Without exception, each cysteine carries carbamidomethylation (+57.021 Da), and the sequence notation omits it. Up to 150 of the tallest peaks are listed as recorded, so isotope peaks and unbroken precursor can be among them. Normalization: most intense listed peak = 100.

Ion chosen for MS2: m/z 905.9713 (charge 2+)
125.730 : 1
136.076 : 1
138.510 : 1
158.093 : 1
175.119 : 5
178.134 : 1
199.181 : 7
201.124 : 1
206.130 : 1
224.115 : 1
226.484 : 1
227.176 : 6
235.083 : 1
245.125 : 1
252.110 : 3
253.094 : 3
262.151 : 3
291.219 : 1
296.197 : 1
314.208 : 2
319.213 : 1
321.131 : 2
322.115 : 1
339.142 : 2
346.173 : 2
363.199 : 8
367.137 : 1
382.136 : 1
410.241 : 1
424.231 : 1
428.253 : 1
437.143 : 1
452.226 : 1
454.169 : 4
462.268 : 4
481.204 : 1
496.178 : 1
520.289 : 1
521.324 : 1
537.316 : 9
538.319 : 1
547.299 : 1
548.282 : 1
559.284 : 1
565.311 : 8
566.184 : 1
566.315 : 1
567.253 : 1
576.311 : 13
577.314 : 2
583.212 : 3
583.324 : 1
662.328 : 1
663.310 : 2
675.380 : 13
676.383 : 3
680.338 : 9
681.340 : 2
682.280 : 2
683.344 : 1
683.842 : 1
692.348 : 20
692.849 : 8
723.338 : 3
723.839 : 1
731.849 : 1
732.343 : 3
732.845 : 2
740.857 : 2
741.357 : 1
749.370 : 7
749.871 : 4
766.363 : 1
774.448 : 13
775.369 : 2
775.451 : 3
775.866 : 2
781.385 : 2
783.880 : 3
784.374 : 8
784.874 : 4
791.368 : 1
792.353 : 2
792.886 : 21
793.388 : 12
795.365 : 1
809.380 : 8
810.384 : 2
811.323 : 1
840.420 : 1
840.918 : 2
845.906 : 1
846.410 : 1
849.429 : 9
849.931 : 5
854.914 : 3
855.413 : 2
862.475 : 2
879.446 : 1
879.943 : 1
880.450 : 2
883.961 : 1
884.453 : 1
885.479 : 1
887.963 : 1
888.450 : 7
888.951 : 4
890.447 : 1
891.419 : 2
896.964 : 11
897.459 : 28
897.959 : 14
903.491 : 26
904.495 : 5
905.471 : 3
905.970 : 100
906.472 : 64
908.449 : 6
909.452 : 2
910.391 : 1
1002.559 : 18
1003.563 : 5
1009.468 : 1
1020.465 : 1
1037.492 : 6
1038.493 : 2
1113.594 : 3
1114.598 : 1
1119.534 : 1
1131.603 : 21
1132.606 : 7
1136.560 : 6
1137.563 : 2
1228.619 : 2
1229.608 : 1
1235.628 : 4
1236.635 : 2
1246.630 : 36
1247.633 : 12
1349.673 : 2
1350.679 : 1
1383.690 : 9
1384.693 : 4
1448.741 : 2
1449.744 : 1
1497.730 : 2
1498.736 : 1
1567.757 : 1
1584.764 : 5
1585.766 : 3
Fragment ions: 175.119 y1, 262.151 y2, 363.199 y3, 462.268 y4, 576.311 y5, 675.380 y6, 774.448 y7, 903.491 y8, 1002.559 y9, 1131.603 y10, 1246.630 y11, 1383.690 y12, 692.348 y12²⁺, 1497.730 y13, 749.370 y13²⁺, 1584.764 y14, 792.886 y14²⁺, 849.429 y15²⁺, 227.176 b2, 314.208 b3, 428.253 b4, 565.311 b5, 680.338 b6, 809.380 b7, 908.449 b8, 1037.492 b9, 1136.560 b10, 1235.628 b11, 1349.673 b12, 1448.741 b13, 158.093 y1-NH3, 245.125 y2-NH3, 346.173 y3-NH3, 559.284 y5-NH3, 885.479 y8-H2O, 1113.594 y10-H2O, 1228.619 y11-H2O, 683.344 y12-H2O²⁺, 740.857 y13-NH3²⁺, 783.880 y14-H2O²⁺, 784.374 y14-NH3²⁺, 840.420 y15-H2O²⁺, 840.918 y15-NH3²⁺, 296.197 b3-H2O, 410.241 b4-H2O, 547.299 b5-H2O, 548.282 b5-NH3, 662.328 b6-H2O, 663.310 b6-NH3, 791.368 b7-H2O, 792.353 b7-NH3, 890.447 b8-H2O, 891.419 b8-NH3, 1020.465 b9-NH3, 1119.534 b10-NH3, 199.181 a2, 537.316 a5, 781.385 a7, 880.450 a8, 896.964 precursor-H2O²⁺, 897.459 precursor-NH3²⁺, 905.970 precursor²⁺, 201.124 int. LS, 224.115 int. NH-CO, 252.110 int. NH, 253.094 int. HD, 321.131 int. SNH-H2O, 339.142 int. SNH, 367.137 int. NHD, 382.136 int. HDE, 452.226 int. LSNH, 454.169 int. SNHD, 481.204 int. HDEV, 496.178 int. NHDE, 538.319 a5 M+1, 566.315 b5 M+1, 577.314 y5 M+1, 676.383 y6 M+1, 681.340 b6 M+1, 683.842 y12-H2O²⁺ M+1, 692.849 y12²⁺ M+1, 741.357 y13-NH3²⁺ M+1, 749.871 y13²⁺ M+1, 775.451 y7 M+1, 784.874 y14-NH3²⁺ M+1, 793.388 y14²⁺ M+1, 810.384 b7 M+1, 849.931 y15²⁺ M+1, 897.959 precursor-NH3²⁺ M+1, 904.495 y8 M+1, 906.472 precursor²⁺ M+1, 909.452 b8 M+1, 1003.563 y9 M+1, 1038.493 b9 M+1, 1114.598 y10-H2O M+1, 1132.606 y10 M+1, 1137.563 b10 M+1, 1236.635 b11 M+1, 1247.633 y11 M+1, 1350.679 b12 M+1, 1384.693 y12 M+1, 1449.744 b13 M+1, 1498.736 y13 M+1, 1585.766 y14 M+1
Peptide candidates:
1. LLSNHDEVEVVNVTSR (confidence 99%)
Molecular formula: C76H127N23O28; Explained intensity: 91%; Bond coverage: 15 of 15; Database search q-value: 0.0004; Organism: Methanococcus maripaludis; Residues the ladder does not order: none

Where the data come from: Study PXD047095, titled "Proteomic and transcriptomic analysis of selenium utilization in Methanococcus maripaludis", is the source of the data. The analysed material came from Methanococcus maripaludis. Recorded for this sample: strain: JJ (DSM 2067); genome: CP026606; material: cells; medium: McSe medium. Protease used: trypsin. Mass spectrometer Q Exactive, fragmentation HCD.